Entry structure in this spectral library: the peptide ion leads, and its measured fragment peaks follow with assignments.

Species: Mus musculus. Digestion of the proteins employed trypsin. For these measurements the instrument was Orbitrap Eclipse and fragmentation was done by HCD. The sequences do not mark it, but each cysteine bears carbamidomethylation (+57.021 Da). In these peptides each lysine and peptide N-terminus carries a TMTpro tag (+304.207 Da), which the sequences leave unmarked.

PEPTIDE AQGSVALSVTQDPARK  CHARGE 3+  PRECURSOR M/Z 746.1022
148.773 23
148.780 27
148.785 45
148.792 70
148.798 31
148.804 32
148.810 19
175.119 18
181.599 48
230.170 42
233.180 17
305.214 49 (cleaved tag)
343.208 25
348.256 17 (a1)
376.251 40 (b1)
388.259 83 (y4++)
388.287 16
389.222 18
418.298 26
451.319 44 (y1)
504.310 17 (b2)
614.375 25
615.375 41
618.383 15
619.388 17
620.392 36
633.389 71
648.363 22 (b4)
714.416 21
718.477 21
758.483 27 (y4-NH3)
775.510 100 (y4)
818.468 32 (b6)
902.999 15
931.543 15
1038.581 32
1041.088 39
1305.744 21 (y9)
1461.781 16 (b12)
1489.860 16 (y11)
Assignment confidence: high